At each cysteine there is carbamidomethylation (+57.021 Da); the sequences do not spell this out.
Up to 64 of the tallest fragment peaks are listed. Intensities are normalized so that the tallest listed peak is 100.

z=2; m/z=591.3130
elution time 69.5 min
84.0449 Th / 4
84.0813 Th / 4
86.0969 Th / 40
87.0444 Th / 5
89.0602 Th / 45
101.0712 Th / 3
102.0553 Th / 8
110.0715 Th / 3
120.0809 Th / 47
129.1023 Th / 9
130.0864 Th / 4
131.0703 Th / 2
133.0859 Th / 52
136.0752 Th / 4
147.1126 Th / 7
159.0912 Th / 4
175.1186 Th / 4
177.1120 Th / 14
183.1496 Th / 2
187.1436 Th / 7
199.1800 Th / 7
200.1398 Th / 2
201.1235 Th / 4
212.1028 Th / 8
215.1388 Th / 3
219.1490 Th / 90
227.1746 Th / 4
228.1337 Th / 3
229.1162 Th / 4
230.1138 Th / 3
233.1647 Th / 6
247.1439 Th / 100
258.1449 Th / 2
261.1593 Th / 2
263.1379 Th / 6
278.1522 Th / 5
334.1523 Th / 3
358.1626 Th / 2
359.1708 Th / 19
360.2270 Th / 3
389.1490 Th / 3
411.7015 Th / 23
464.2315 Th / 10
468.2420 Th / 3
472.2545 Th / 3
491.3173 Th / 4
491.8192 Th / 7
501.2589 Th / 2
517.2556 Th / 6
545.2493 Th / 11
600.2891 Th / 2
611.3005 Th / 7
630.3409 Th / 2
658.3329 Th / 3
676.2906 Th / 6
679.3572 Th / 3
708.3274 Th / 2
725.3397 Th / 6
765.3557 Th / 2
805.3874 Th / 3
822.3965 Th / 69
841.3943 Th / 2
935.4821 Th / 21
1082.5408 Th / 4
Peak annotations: {"b2": 247.1439, "a2": 219.1490, "y6": 822.3965, "Imm-F": 120.0809, "Imm-L/I": 86.0969, "y6^2": 411.7015, "y7": 935.4821, "int. PNF": 359.1708, "int. PNFW": 545.2493, "y3": 464.2315, "y1-18": 129.1023, "int. PN": 212.1028, "y1": 147.1126, "y4": 611.3005, "int. PNFWM": 676.2906, "y5": 725.3397, "int. FL-28": 233.1647, "y2": 278.1522, "y8": 1082.5408, "y1-17": 130.0864, "Imm-K-17": 84.0813, "Imm-W": 159.0912, "y7^2": 468.2420, "b3": 360.2270, "int. FW": 334.1523, "int. FLPN": 472.2545, "int. FL": 261.1593}
First choice: VFLPNFWMK - almost certain
Modifications: none | Calculated mass: 1180.6103 Da | Precursor error: +1.0 ppm | Intensity explained: 69% | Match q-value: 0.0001 | From protein: Large ribosomal subunit protein uL23m (PSYICH_LOCUS13482, A0A9P0D2E4) | Protein positions: 18-26 | Protein's organism: Psylliodes chrysocephalus | Precursor neutral mass: 1180.611 Da

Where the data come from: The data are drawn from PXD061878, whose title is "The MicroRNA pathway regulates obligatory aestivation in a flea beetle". Species of origin: Psylliodes chrysocephalus. Recorded for this sample: material: whole body, adult females (pool of 4). The peptides come from proteins digested with trypsin. Fragmentation: HCD; instrument: Q Exactive.